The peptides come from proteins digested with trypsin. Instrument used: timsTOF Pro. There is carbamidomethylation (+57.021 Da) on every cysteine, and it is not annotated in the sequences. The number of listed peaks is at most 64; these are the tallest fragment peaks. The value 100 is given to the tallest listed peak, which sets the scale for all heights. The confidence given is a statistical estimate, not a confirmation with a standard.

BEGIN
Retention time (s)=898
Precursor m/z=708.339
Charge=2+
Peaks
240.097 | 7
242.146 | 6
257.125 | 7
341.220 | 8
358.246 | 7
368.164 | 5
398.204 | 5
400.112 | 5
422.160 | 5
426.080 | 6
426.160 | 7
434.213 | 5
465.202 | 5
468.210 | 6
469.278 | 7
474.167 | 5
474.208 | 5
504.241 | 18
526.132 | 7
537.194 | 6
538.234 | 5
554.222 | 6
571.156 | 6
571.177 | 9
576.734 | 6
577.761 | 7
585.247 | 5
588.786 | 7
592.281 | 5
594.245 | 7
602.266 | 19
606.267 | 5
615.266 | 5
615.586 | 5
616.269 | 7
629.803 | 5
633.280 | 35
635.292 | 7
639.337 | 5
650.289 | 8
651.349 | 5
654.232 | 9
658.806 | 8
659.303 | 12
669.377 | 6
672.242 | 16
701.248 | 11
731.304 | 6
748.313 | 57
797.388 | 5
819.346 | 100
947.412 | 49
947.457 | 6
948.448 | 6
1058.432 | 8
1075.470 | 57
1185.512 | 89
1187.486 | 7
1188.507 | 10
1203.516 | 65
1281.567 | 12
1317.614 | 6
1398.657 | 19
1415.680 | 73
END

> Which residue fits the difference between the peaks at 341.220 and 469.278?
Difference 128.058, in line with glutamine (Q) (residue mass 128.059).

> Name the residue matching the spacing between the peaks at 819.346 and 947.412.
The difference is 128.066, which corresponds to glutamine (Q), residue mass 128.059.

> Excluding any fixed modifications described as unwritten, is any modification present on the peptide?
No, nothing to report.

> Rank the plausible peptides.
* VLQQQADEAEER: near certain, 99%

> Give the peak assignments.
* 504.241 = y4
* 633.280 = y5
* 748.313 = y6
* 819.346 = y7
* 947.412 = y8
* 474.208 = y8++
* 1075.470 = y9
* 538.234 = y9++
* 1203.516 = y10
* 602.266 = y10++
* 658.806 = y11++
* 341.220 = b3
* 469.278 = b4
* 615.266 = y5-H2O
* 616.269 = y5-NH3
* 465.202 = y8-H2O++
* 1058.432 = y9-NH3
* 1185.512 = y10-H2O
* 650.289 = y11-NH3++
* 651.349 = b6-NH3
* 1415.680 = prec
* 257.125 = int(QQ)
* 659.303 = y11++ iso1